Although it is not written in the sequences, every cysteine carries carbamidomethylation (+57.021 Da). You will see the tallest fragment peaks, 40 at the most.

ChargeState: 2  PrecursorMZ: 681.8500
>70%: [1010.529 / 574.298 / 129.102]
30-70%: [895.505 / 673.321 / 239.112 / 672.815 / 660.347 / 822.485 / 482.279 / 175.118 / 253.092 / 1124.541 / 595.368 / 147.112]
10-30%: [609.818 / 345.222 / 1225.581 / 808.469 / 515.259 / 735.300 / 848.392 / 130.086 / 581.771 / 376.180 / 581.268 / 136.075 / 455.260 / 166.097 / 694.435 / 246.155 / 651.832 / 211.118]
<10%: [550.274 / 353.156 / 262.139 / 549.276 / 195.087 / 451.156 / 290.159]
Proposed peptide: [Carbamyl]-TAHDSNVLHVAR (confidence 0.90)
Mods: carbamylation on the N-terminus; Molecular formula: C56H91N21O19; Monoisotopic mass: 1361.6800 Da; Mass error: +4.0 ppm; From protein: WD repeat-containing protein 41 (WDR41, Q9HAD4); Residues: 320-331; Residues the ladder does not order: none
Assigned peaks: y9 at 1010.529, y10++ at 574.298, y8 at 895.505, precursor-NH3++ at 673.321, y4 at 482.279, y1 at 175.118, internal HD at 253.092, y5 at 595.368, y11++ at 609.818, y3 at 345.222, y7 at 808.469, y6 at 694.435, y2 at 246.155, b3 at 353.156

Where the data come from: The origin of the sample is Homo sapiens. Sample conditions: run type: fraction series; strain: HEK293; material: cells; dose: 1 mg peptide; fraction: 04. Protease for the digest: trypsin. Ion dissociation was performed by HCD.